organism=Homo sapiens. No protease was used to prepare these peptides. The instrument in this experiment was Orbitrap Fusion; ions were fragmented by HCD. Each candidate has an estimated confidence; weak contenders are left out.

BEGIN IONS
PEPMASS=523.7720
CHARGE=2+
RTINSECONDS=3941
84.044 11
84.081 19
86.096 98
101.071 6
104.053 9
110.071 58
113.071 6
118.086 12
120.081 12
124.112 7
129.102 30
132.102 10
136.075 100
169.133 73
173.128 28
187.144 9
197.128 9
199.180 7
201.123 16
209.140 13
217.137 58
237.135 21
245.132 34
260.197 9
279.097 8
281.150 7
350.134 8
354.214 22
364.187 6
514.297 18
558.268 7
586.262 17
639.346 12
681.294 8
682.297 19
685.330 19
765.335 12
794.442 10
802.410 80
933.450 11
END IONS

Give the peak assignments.
118.086 (y1 +V), 354.214 (y3 +HV), 639.346 (y6 +DAV), 802.410 (y7 +Y), 933.450 (y8 +M), 245.132 (b2 +LM), 217.137 (a2), 209.140 (internal VH-28), 237.135 (internal VH), 279.097 (internal YD), 350.134 (internal YDA), 86.096 (L/I immonium), 104.053 (M immonium), 110.071 (H immonium), 136.075 (Y immonium)

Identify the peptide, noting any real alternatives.
LMYDAVHVV
Certainty: secure, 99%

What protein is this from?
Glutamate receptor ionotropic, kainate 2 (GRIK2, Q13002), residues 322 to 330.

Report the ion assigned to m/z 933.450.
Identity of m/z 933.450: y8 - the last 8 residues (MYDAVHVV), charge 1+.